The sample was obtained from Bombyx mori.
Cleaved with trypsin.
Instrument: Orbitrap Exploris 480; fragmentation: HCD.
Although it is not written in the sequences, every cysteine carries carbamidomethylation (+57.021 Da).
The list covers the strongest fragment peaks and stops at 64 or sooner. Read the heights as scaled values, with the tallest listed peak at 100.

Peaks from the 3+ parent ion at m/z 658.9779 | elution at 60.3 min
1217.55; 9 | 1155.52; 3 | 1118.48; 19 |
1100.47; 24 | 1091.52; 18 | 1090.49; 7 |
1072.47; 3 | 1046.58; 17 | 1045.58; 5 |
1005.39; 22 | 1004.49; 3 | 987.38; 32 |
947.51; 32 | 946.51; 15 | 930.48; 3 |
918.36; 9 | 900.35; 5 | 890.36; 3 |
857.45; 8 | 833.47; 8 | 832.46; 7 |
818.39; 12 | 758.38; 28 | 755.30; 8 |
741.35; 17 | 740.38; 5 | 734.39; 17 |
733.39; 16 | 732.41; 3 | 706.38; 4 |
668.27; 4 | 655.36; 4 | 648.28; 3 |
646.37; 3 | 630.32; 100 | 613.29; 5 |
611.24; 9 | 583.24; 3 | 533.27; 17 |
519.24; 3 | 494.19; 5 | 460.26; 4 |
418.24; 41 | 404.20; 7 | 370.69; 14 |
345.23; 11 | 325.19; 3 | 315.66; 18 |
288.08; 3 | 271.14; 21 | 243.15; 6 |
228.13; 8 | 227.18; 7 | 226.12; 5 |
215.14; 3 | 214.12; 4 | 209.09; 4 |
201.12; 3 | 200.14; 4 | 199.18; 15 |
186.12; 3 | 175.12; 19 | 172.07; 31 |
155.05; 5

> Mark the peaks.
| m/z | ion |
|---|---|
| 175.12 | y1+ +R |
| 418.24 | y4+ +GSV |
| 533.27 | y5+ +D |
| 630.32 | y6+ +P |
| 315.66 | y6++ |
| 758.38 | y7+ +Q |
| 857.45 | y8+ +V |
| 288.08 | b3+ +DGD |
| 611.24 | b6+ +SVH |
| 668.27 | b7+ +G |
| 755.30 | b8+ +S |
| 918.36 | b9+ +Y |
| 1005.39 | b10+ +S |
| 1118.48 | b11+ +L |
| 1217.55 | b12+ +V |
| 613.29 | y6-NH3+ |
| 740.38 | y7-H2O+ |
| 741.35 | y7-NH3+ |
| 370.69 | y7-H2O++ |
| 155.05 | b2-H2O+ |
| 900.35 | b9-H2O+ |
| 987.38 | b10-H2O+ |
| 494.19 | b10-H2O++ |
| 1100.47 | b11-H2O+ |
| 1090.49 | a11+ |
| 200.14 | internal VQ-CO |
| 201.12 | internal SL |
| 226.12 | internal QP |
| 228.13 | internal VQ |
| 325.19 | internal VQP |

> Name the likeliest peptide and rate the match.
DGDSVHGSYSLVQPDGSVR
Certainty: 0.99
Probably mixed in: ILSSVGIEADGEK/2 at m/z 659.35, with b2+ 227.18, y5+ 519.24, y8+ 818.39, y10+ 1004.49, y11+ 1091.52